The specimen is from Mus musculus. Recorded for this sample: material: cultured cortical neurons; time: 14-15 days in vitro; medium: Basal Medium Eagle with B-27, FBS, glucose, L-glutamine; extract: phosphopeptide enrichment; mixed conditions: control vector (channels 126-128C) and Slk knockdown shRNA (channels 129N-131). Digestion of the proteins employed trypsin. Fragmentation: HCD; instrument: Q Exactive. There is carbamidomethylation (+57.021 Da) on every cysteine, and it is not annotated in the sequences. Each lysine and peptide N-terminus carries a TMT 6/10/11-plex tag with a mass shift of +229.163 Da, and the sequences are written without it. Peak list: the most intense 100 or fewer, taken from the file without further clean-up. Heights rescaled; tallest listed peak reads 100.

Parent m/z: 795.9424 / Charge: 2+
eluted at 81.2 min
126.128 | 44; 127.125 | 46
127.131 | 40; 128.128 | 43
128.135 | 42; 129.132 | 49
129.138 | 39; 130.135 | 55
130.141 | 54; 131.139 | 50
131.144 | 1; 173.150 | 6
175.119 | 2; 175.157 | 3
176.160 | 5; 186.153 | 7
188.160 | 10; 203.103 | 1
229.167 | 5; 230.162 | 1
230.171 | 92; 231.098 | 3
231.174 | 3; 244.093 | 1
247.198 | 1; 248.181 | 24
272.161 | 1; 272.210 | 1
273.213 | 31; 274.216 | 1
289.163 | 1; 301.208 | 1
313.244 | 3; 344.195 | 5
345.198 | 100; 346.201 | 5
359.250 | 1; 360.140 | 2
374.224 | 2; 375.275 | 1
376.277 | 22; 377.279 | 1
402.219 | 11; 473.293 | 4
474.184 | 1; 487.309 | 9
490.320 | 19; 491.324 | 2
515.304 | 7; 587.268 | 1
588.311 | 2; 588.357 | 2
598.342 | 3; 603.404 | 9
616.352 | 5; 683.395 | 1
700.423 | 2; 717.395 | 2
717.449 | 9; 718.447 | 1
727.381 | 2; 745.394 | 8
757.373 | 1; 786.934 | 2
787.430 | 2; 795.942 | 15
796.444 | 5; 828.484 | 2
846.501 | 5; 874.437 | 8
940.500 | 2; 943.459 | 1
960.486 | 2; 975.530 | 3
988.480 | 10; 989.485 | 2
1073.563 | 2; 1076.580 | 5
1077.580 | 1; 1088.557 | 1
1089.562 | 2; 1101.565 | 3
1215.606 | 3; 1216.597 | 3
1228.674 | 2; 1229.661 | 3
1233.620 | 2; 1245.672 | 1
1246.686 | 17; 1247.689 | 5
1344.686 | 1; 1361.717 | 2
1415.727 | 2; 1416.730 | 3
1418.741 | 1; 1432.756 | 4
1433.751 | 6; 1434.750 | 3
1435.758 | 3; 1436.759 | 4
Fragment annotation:
- 126.13: reporter
- 127.13: reporter
- 127.13: reporter
- 128.13: reporter
- 128.14: reporter
- 129.13: reporter
- 129.14: reporter
- 130.14: reporter
- 130.14: reporter
- 131.14: reporter
- 131.14: reporter
- 230.17: tag ion
- 231.17: tag ion isotope
- 244.09: int(EN)
- 345.20: b1
- 346.20: b1 isotope
- 359.25: y1-NH3
- 376.28: y1
- 377.28: y1 isotope
- 473.29: y2-NH3
- 490.32: y2
- 491.32: y2 isotope
- 603.40: y3
- 700.42: y4-NH3
- 717.40: a5
- 717.45: y4
- 718.45: y4 isotope
- 727.38: b5-H2O
- 745.39: b5
- 786.93: precursor-H2O²⁺
- 787.43: precursor-NH3²⁺
- 795.94: precursor²⁺
- 796.44: precursor²⁺ isotope
- 828.48: y5-H2O
- 874.44: b6
- 960.49: a7
- 988.48: b7
- 989.49: b7 isotope
- 1073.56: a8
- 1101.57: b8
- 1215.61: b9
- 1228.67: y9-H2O
- 1229.66: y9-NH3
- 1246.69: y9
- 1247.69: y9 isotope
Putative peptide: DVVDSENINK [leaning]; else DVVDESNINK [doubtful]
Precursor neutral mass: 1589.870 Da